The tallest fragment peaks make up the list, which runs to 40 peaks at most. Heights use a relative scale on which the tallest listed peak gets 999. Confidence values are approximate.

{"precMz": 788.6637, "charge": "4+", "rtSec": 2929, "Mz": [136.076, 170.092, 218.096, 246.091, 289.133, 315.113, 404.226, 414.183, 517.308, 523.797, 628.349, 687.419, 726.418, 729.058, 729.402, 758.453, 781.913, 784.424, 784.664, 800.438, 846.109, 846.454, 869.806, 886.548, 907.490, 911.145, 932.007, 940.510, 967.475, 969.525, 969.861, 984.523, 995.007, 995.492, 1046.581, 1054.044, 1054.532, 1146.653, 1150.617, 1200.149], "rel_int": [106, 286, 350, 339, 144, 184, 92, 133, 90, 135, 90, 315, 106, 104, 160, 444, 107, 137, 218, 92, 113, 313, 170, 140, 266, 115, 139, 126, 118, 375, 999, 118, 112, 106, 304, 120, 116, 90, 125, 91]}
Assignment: NMSVIAHVDHGKSTLTDSLVC(+57.02)KAGIIASAR (prob. 0.99)
Elemental formula: C133H227N41O43S2
Precursor error: -0.7 ppm
Matched intensity: 73%
Cleavages seen: 15 of 29
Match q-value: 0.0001
Protein's organism: Homo sapiens
Precursor neutral mass: 3150.626 Da
Stretches of unproven order: N1-M2, H10-K12, S13-V20, G24-I25, A27-R30
Fragment annotation:
a2: 218.096
b2: 246.091
internal-C(+57.02)K: 289.133
b3-H2O: 315.113
y4: 404.226
b4-H2O: 414.183
y5: 517.308
y10^2: 523.797
y7: 687.419
y21^3: 729.058
y8: 758.453
y23^3: 800.438
y24^3: 846.109
y25^3: 869.806
y9: 886.548
y26^3: 907.490
y18^2: 932.007
y27^3: 940.510
b9: 967.475
y28^3: 969.525
y28^3 M+1: 969.861
b19-H2O^2: 995.007
b19-NH3^2: 995.492
y10: 1046.581
y22^2: 1150.617
y23^2: 1200.149

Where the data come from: The specimen is from Homo sapiens. The study asks whether N-terminal cysteine proteins are acetylated by NatA or oxidised by the oxygen-sensing enzyme ADO. Here, FLAG-tagged JunB was immunoprecipitated from ADO knockout HAP1 cells treated with control siRNA or siRNA against NAA10 or NAA20, with two biological replicates each. The JunB N-terminal acetylation status was then determined by LC-MS/MS. Sample details: strain: HAP1; material: cells; genotype: ADO knockout, transfected with JUNB-FLAG plasmid; health: chronic myelogenous leukemia derived cell line; treatment: non-targeting control siRNA; dose: 25 nM siRNA; medium: IMDM; extract: JUNB-FLAG immunoprecipitation (Flag-Trap), Arg-C digest. Acquisition details: instrument Orbitrap Eclipse, fragmentation HCD.